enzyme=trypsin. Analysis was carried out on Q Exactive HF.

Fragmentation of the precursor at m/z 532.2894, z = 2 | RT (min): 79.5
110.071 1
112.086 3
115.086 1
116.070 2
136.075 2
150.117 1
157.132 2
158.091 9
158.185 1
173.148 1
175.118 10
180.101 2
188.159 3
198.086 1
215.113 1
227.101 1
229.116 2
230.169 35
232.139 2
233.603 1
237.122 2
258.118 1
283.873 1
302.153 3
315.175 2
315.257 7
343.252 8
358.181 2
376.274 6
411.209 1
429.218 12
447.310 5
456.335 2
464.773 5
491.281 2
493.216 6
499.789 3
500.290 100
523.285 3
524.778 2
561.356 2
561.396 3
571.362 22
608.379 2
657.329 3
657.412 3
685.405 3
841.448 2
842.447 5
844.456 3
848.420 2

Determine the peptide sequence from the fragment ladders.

Neutral mass 1062.564 Da (precursor m/z 532.2894, 2+).

y series, read from the C-terminus, beginning at water plus a proton (19.018):
y1 175.118: +156.100 = R
y2 232.139: +57.021 = G
y4 493.216: +261.077 = a gap that fits M(+15.99) + N (order open)
Between the last y ion and the whole peptide (MH+): 570.36 = a gap that this step does not resolve

b series, read from the N-terminus, starting from a proton (1.007):
b1 343.252: +342.245 = L/I with the terminal +229.16
b2 456.335: +113.083 = L/I
b3 571.362: +115.027 = D
b4 685.405: +114.043 = N
The last b ion falls 360.16 short of MH+ minus water, which corresponds to a gap that this step does not resolve

b 685.405 plus y 232.139 differs from the neutral mass plus two protons by 147.03 = M(+15.99)

The matched sequence, [TMT6plex]-ILDNM[Oxidation]GR, has a theoretical mass of 1062.569 Da. Caveat: nothing in these steps tells L from I.

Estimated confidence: near certain, 99%
Peak labels:
y1: 175.118
y2: 232.139
y4: 493.216
b1: 343.252
b2: 456.335
b3: 571.362
b4: 685.405
y1-NH3: 158.091
y2-NH3: 215.113
y3-CH4SO: 315.175
y4-CH4SO: 429.218
y6-CH4SO: 657.329
a1: 315.257
a4: 657.412
precursor-CH4SO 2+: 500.290
precursor-H2O 2+: 523.285
Imm-R-NH3: 112.086
tag ion: 230.169